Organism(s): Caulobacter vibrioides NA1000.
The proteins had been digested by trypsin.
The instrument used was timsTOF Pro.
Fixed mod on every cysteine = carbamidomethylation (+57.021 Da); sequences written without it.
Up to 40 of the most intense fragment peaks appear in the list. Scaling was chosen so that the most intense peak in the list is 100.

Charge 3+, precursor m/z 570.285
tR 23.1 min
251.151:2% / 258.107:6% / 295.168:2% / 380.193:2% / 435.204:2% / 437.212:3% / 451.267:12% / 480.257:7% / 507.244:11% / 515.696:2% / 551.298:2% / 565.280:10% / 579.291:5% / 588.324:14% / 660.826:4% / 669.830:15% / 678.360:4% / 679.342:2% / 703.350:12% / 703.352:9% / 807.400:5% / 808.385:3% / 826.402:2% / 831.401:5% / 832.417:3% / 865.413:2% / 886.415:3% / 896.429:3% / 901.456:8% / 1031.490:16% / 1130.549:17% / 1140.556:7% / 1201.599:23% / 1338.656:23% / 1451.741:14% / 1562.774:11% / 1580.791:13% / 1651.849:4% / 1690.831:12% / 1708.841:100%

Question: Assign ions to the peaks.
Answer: y3 (451.267) | y4 (588.324) | y5 (703.352) | y6 (831.401) | y8 (1031.490) | y9 (1130.549) | y10 (1201.599) | y11 (1338.656) | y11^2 (669.830) | y12 (1451.741) | y13 (1580.791) | y14^2 (826.402) | b3 (258.107) | b6 (579.291) | b7 (678.360) | b8 (807.400) | y8-H2O^2 (507.244) | y11-H2O^2 (660.826) | y13-H2O (1562.774) | a6 (551.298) | precursor (1708.841) | int LH (251.151) | int ELH (380.193) | int HAVE (437.212)

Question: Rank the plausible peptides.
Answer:
  GAELHAVEAQDHYLR - 0.99

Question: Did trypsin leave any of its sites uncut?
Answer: No, none.